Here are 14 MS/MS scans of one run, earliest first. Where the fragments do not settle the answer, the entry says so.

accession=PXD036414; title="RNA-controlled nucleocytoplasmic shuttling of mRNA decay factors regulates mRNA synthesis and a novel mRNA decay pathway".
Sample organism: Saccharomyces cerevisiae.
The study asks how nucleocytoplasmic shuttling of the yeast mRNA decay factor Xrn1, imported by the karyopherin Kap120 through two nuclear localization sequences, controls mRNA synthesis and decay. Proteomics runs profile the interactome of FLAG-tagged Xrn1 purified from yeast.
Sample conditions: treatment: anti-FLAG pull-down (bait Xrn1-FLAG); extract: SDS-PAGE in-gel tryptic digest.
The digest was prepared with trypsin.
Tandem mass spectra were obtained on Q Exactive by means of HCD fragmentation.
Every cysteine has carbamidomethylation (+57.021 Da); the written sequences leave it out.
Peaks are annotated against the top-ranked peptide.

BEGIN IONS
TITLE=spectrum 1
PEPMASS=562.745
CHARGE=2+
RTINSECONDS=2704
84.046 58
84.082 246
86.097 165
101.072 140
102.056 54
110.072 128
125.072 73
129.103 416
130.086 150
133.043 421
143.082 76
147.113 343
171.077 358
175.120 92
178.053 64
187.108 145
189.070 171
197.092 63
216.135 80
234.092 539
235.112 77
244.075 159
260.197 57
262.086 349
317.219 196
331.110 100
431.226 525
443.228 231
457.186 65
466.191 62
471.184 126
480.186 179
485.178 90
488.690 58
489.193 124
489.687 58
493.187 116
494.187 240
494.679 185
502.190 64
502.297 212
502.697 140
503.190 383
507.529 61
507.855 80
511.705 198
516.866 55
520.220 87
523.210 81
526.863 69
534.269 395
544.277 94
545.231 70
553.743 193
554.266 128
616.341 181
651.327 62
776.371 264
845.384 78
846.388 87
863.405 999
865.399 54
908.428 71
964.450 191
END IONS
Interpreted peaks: 147.113 y1 | 260.197 y2 | 317.219 y3 | 502.297 y5 | 616.341 y6 | 776.371 y7 | 863.405 y8 | 964.450 y9 | 262.086 b2 | 129.103 y1-18 | 130.086 y1-17 | 845.384 y8-18 | 846.388 y8-17 | 244.075 b2-18 | 331.110 b3-18 | 133.043 a1 | 234.092 a2 | 553.743 precursor-18^2 | 84.046 immonium Q-17 | 84.082 immonium K-17 | 86.097 immonium L/I | 101.072 immonium Q
Top candidate: CTSCNGQGIK
Match probability: 0.99

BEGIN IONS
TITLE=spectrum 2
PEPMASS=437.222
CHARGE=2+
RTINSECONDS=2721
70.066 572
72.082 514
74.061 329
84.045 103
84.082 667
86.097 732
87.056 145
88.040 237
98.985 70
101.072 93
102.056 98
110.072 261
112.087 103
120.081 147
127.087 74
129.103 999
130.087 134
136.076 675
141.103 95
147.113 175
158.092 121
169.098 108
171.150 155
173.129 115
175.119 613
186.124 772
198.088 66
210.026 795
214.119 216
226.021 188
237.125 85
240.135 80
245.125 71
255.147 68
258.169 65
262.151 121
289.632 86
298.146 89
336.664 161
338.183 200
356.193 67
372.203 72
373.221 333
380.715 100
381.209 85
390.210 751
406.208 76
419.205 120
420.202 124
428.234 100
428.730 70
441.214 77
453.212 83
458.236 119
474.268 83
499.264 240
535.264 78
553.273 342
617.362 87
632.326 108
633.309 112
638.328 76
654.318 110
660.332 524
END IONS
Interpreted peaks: 175.119 y1 | 373.221 y3 | 474.268 y4 | 660.332 y6 | 214.119 b2 | 158.092 y1-17 | 255.147 y2-17 | 356.193 y3-17 | 87.056 a1 | 186.124 a2 | 70.066 immonium P | 72.082 immonium V | 74.061 immonium T | 84.045 immonium E-18 | 102.056 immonium E | 112.087 immonium R-17
Top candidate: NVGETTPR
Match probability: 0.45
Further peaks fit a co-eluting peptide: KQNSPTTYGASR (3+), giving 262.151 y2 | 390.210 y4 | 458.236 b4 | 553.273 y5 | 654.318 y6

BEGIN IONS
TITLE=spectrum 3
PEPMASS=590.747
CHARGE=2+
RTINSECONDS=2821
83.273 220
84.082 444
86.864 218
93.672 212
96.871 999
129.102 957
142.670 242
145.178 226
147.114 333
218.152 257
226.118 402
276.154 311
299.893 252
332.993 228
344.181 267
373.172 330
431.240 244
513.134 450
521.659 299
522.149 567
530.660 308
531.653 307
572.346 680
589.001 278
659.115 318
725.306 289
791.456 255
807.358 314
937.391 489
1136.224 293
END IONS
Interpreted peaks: nothing assigned
Top candidate: not identified

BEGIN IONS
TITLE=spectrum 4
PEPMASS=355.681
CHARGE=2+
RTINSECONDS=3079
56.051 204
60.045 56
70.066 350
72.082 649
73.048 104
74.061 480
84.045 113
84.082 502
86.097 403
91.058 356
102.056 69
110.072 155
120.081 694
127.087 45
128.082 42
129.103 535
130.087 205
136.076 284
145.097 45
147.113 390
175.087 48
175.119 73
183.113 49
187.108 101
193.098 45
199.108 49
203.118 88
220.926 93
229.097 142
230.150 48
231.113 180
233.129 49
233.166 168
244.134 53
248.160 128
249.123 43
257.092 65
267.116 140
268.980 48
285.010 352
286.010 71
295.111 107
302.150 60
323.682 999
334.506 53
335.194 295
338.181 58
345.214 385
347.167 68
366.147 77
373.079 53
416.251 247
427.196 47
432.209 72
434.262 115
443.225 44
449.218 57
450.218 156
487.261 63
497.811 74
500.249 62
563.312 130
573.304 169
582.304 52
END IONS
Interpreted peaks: nothing assigned
Top candidate: no confident match

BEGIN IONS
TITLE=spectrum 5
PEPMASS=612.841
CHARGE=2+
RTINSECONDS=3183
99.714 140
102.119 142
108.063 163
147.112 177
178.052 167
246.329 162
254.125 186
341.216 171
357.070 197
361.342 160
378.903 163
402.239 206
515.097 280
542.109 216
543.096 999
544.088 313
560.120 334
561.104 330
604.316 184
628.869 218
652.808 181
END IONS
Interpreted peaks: nothing assigned
Top candidate: no confident match

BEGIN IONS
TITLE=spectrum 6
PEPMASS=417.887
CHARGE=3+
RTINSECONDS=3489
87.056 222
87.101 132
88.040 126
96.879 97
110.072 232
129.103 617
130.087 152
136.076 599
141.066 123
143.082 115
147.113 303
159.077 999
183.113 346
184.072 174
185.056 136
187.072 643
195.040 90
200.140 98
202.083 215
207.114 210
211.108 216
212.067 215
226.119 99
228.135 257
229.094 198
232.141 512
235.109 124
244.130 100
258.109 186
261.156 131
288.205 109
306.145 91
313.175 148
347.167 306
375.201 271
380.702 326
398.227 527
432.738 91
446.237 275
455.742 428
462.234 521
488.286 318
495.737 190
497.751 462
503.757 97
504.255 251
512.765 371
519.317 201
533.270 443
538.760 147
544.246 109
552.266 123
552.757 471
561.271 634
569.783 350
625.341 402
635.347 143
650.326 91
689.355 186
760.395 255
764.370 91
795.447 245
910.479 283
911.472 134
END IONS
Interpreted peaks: 147.113 y1 | 261.156 y2 | 488.286 y4 | 635.347 y5 | 504.255 y8^2 | 569.783 y9^2 | 764.370 b6 | 129.103 y1-18 | 130.087 y1-17 | 244.130 y2-17 | 561.271 y9-17^2 | 87.056 immonium N | 88.040 immonium D
Top candidate: LMEKDFQVNK
Match probability: 0.90

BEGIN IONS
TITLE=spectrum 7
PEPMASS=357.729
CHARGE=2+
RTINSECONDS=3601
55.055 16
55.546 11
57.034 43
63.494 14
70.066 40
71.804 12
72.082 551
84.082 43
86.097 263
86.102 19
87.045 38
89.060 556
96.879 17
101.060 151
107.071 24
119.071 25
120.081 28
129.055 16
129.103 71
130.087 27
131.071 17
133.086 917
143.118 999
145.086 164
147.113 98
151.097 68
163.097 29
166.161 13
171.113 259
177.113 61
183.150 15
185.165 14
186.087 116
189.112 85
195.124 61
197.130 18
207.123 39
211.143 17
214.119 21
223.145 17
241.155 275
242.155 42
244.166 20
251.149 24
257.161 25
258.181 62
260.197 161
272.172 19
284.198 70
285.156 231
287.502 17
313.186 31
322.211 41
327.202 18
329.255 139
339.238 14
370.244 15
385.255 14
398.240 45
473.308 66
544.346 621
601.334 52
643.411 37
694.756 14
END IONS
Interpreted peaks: 147.113 y1 | 260.197 y2 | 473.308 y4 | 544.346 y5 | 643.411 y6 | 322.211 y6^2 | 171.113 b2 | 129.103 y1-18 | 130.087 y1-17 | 143.118 a2 | 186.087 internal AN | 214.119 internal NV | 285.156 internal VAN | 327.202 internal NVL | 398.240 internal ANVL | 72.082 immonium V | 84.082 immonium K-17 | 86.097 immonium L/I
Top candidate: AVANVLK
Match probability: 0.75

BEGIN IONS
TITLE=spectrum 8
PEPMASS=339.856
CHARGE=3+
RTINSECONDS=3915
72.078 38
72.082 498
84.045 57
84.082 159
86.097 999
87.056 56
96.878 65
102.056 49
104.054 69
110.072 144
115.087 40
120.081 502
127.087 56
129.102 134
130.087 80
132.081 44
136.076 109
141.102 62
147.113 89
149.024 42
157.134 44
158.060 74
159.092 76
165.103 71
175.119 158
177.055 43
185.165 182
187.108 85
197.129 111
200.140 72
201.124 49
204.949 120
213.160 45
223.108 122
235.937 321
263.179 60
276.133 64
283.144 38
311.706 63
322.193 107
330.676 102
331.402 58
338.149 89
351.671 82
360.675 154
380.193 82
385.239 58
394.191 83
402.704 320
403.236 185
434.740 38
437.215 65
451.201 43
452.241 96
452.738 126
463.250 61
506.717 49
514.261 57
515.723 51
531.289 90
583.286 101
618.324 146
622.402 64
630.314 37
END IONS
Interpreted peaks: 175.119 y1 | 583.286 y5 | 360.675 y6^2 | 452.738 y8^2 | 283.144 y5-18^2 | 351.671 y6-18^2 | 157.134 a2 | 86.097 immonium L/I | 110.072 immonium H | 120.081 immonium F
Top candidate: IALHSSFSR
Match probability: 0.45

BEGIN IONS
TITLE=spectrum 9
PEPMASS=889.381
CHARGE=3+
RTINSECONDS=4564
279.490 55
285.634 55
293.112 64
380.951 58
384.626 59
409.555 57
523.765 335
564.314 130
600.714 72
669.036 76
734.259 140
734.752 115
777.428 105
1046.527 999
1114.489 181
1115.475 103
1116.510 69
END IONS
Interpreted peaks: nothing assigned
Top candidate: unidentified

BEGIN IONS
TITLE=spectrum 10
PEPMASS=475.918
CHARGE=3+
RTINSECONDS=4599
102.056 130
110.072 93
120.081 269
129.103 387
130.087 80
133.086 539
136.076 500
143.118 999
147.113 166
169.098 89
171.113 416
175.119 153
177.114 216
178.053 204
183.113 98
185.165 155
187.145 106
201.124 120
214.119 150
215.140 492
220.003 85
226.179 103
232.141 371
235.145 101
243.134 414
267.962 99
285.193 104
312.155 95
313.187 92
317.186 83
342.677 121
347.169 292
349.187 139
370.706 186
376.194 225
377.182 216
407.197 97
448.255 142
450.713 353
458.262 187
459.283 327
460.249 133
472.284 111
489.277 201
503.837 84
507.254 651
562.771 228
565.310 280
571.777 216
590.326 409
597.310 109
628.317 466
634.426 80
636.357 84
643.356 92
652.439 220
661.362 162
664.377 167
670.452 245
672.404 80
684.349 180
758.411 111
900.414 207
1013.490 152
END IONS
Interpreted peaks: 147.113 y1 | 312.155 y5^2 | 900.414 y7 | 450.713 y7^2 | 571.777 y9^2 | 628.317 y10^2 | 171.113 b2 | 129.103 y1-18 | 130.087 y1-17 | 562.771 y9-18^2 | 143.118 a2 | 102.056 immonium E | 120.081 immonium F | 136.076 immonium Y
Top candidate: LGILENYNTFNK
Match probability: 0.30
Competing matches: LGSDKTYGKQSNK - 0.10
Different peptides fit this precursor.

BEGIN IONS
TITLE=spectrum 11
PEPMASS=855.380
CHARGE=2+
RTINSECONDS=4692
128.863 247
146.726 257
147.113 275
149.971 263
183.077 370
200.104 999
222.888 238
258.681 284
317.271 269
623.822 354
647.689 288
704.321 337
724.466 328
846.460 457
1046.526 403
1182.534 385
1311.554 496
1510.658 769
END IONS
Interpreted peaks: 147.113 y1 | 1311.554 y11 | 1510.658 y13 | 200.104 b2 | 183.077 b2-17
Top candidate: AQAQEDEDDDFISVK
Match probability: 0.90

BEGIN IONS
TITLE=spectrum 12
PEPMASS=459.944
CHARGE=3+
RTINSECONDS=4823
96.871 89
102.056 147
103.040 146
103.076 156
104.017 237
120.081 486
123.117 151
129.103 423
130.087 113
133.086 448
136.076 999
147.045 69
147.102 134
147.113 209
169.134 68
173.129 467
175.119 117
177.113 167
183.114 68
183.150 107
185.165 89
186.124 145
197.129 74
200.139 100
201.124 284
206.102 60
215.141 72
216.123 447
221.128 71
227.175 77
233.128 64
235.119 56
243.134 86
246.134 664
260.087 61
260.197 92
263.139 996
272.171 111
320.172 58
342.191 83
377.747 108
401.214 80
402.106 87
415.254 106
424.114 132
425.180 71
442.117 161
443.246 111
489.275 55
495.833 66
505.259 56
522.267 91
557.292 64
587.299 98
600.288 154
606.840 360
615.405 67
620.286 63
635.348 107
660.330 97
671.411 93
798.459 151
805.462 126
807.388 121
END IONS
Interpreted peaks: nothing assigned
Top candidate: not identified

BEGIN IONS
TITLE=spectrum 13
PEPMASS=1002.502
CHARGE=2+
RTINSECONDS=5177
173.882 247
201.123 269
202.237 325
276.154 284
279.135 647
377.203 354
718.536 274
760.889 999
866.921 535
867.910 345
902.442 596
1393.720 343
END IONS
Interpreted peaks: 276.154 y2 | 377.203 y3 | 760.889 y13^2 | 866.921 y15^2 | 902.442 y16^2 | 201.123 b2 | 1393.720 b13
Top candidate: SIAPDVPRDELAESFTEK
Match probability: 0.90

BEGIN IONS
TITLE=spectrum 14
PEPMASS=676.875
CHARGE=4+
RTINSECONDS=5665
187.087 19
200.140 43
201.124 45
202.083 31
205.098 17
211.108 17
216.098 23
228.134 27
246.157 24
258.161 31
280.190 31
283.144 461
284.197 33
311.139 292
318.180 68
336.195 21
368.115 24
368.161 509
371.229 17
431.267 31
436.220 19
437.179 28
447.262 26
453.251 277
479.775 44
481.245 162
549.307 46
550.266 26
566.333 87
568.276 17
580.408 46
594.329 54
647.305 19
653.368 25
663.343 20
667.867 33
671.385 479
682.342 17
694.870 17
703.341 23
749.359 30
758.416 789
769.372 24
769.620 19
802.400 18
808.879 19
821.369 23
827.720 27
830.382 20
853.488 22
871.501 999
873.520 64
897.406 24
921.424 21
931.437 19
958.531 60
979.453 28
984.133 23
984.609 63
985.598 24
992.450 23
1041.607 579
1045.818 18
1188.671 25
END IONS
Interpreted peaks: nothing assigned
Top candidate: no reliable match